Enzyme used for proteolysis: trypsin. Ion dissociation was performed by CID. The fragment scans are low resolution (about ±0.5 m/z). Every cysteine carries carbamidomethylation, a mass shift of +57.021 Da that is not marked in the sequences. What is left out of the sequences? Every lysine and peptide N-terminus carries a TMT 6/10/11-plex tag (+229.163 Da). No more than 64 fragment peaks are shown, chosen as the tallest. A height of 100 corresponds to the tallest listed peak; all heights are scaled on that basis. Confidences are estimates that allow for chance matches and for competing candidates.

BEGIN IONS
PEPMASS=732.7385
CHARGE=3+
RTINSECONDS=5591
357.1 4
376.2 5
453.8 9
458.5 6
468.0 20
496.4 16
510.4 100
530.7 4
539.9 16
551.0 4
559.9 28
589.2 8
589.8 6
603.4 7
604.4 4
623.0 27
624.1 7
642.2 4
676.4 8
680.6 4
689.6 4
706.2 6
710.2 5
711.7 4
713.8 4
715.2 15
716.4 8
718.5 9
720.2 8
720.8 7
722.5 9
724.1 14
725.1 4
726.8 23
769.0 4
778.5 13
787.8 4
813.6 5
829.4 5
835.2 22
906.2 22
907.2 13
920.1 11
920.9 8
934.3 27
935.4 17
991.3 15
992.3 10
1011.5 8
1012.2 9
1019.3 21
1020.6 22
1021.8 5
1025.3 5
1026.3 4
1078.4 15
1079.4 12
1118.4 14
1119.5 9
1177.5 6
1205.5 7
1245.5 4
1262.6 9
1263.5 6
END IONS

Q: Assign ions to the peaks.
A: y6 at 724.1, y8 +PL at 934.3, y8++ at 468.0, y9 +G at 991.3, y9++ at 496.4, y10 +S at 1078.4, y10++ at 539.9, y11 +V at 1177.5, y11++ at 589.2, b4 at 720.2, b5 +W at 906.2, b6 +I at 1019.3, b6++ at 510.4, b7 +V at 1118.4, b8 +S at 1205.5, b8++ at 603.4, b9 +G at 1262.6, b16++ at 1011.5, y6-H2O at 706.2, y8-H2O++ at 458.5, precursor-H2O+++ at 726.8, y6 isotope at 725.1, b5 isotope at 907.2, y8 isotope at 935.4, y9 isotope at 992.3, y10 isotope at 1079.4, b7 isotope at 1119.5, b9 isotope at 1263.5

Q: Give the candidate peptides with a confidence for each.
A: FEDVWIVSGPLTLPHTR (prob. 99%)

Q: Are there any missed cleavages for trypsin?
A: No site was missed.

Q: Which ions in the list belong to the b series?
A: b4, b5, b6, b7, b8, b9 and b16.

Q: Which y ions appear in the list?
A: y6, y8, y9, y10 and y11.

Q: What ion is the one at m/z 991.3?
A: The peak at m/z 991.3 is the ion y9, which here means the last 9 residues (GPLTLPHTR), charge 1+.